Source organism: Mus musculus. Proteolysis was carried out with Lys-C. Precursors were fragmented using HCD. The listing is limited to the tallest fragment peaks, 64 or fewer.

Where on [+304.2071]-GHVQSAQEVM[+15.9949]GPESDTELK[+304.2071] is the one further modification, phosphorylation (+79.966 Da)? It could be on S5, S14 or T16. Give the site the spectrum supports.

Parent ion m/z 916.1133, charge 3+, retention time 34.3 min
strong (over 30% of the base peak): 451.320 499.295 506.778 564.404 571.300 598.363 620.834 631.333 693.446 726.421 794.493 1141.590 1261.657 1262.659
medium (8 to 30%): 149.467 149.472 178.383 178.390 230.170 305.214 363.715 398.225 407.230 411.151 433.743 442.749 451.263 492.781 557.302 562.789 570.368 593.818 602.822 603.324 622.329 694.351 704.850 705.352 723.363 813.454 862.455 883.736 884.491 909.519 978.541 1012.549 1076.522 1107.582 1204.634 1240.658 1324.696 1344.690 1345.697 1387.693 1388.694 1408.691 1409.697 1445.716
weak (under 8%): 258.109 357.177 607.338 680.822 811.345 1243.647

A fit to y4 at 794.493 and y5 at 909.519 is obtained with S14 and not with T16. With the modification on S14 there is a fit to b7²⁺ at 506.778, b8²⁺ at 571.300 and b8 at 1141.590; with it on S5 there is not. The peptide is [+304.2071]-GHVQSAQEVM[+15.9949]GPES[+79.9663]DTELK[+304.2071], with the modification on S14.

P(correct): 99%
Marked peaks:
258.109 int. QE
305.214 intact tag
357.177 int. QEV
363.715 b4²⁺
398.225 b5-H2O²⁺
407.230 b5²⁺
433.743 b6-H2O²⁺
442.749 b6²⁺
451.320 y1
499.295 b2
506.778 b7²⁺
562.789 b8-NH3²⁺
564.404 y2
570.368 a3
571.300 b8²⁺
598.363 b3
602.822 y8-H3PO4²⁺
603.324 y8-H3PO4²⁺+i
620.834 b9²⁺
631.333 y9-H3PO4²⁺
693.446 y3
694.351 b10²⁺
704.850 y10-H3PO4²⁺
705.352 y10-H3PO4²⁺+i
726.421 b4
794.493 y4
813.454 b5
884.491 b6
909.519 y5
978.541 y6-H3PO4
1012.549 b7
1076.522 y6
1107.582 y7-H3PO4
1141.590 b8
1204.634 y8-H3PO4
1240.658 b9
1261.657 y9-H3PO4
1262.659 y9-H3PO4+i
1387.693 b10
1388.694 b10+i
1408.691 y10-H3PO4
1409.697 y10-H3PO4+i